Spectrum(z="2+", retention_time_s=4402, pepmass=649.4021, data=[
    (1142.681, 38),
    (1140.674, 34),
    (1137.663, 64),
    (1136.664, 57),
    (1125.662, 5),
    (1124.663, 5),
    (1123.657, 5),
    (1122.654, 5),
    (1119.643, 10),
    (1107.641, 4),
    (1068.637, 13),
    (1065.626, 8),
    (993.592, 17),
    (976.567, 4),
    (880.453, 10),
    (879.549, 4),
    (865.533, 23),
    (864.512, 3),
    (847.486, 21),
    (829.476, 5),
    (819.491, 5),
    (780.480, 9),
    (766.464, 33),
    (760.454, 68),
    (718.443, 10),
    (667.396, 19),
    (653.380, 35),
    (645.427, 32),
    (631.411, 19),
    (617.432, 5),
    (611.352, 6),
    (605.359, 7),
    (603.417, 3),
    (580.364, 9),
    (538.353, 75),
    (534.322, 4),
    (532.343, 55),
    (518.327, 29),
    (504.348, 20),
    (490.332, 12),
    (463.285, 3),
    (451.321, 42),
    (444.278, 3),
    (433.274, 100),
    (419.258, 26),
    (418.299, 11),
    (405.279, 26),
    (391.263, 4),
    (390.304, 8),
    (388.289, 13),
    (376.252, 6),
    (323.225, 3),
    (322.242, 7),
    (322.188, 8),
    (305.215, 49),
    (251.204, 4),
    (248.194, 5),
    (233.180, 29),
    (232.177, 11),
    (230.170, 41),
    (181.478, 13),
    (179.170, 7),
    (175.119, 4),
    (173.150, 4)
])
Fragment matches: intact tag at 305.22, b1 at 376.25, y1 at 451.32, b2 at 463.29, b3 at 534.32, y2 at 580.36, b4 at 605.36, b5 at 718.44, a6 at 819.49, b6-18 at 829.48, b6 at 847.49
Sequence: [TMTpro]-ASAALEK[TMTpro] (fairly confident, 90%)
Calculated monoisotopic mass: 1296.7898 Da | Precursor error: -0.2 ppm | Explained intensity: 13% | Bond coverage: 6 of 6 | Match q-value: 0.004

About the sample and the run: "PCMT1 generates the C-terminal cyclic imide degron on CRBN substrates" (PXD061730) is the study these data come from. The study covers Homo sapiens and Mus musculus. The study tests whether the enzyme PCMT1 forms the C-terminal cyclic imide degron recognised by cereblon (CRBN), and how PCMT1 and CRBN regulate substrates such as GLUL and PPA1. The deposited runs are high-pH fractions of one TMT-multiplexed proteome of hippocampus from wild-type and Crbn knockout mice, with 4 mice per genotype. Experimental condition: run type: fraction series; material: hippocampus; tmt channels: wild type and Crbn knockout mice (4 each); fraction: 7. The protease used was trypsin. Note that the data were acquired on Orbitrap Eclipse with HCD fragmentation.